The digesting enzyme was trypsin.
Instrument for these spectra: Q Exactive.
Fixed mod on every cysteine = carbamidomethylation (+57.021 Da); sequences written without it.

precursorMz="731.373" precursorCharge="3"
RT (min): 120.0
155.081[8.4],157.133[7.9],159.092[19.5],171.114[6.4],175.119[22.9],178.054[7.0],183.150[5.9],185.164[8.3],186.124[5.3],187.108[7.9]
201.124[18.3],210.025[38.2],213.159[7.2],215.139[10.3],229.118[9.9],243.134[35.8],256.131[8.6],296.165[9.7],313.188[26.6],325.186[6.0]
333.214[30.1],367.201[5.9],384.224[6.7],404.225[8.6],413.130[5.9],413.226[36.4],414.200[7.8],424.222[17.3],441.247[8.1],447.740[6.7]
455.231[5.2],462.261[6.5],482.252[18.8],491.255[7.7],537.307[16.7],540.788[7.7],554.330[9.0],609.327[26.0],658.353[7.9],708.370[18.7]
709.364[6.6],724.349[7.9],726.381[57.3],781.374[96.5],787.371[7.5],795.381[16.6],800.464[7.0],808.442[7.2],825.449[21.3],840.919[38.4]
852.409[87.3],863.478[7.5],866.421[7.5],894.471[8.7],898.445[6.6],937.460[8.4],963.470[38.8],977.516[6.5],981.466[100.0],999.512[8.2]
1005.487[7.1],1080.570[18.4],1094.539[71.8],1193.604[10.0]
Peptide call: QAIAGLGDVSSVLEAGDFESVK, confident, 99%
Modified residues: none
Elemental formula: C95H154N24O35
Share of listed intensity explained: 63%
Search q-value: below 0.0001
Precursor neutral mass: 2191.097 Da
Order not shown by the fragments: Q1-I3, G7-D8, S20-K22
Assigned peaks: 333.21 -> y_3 | 462.26 -> y_4 | 609.33 -> y_5 | 724.35 -> y_6 | 781.37 -> y_7 | 852.41 -> y_8 | 981.47 -> y_9 | 1094.54 -> y_10 | 1193.60 -> y_11 | 313.19 -> b_3 | 384.22 -> b_4 | 441.25 -> b_5 | 554.33 -> b_6 | 726.38 -> b_8 | 825.45 -> b_9 | 999.51 -> b_11 | 296.17 -> b_3-NH3 | 367.20 -> b_4-NH3 | 424.22 -> b_5-NH3 | 537.31 -> b_6-NH3 | 708.37 -> b_8-H2O | 894.47 -> b_10-H2O | 1080.57 -> b_12-H2O | 171.11 -> GL internal | 185.16 -> VL-CO internal | 187.11 -> VS internal | 213.16 -> VL internal | 215.14 -> LE-CO internal | 243.13 -> LE internal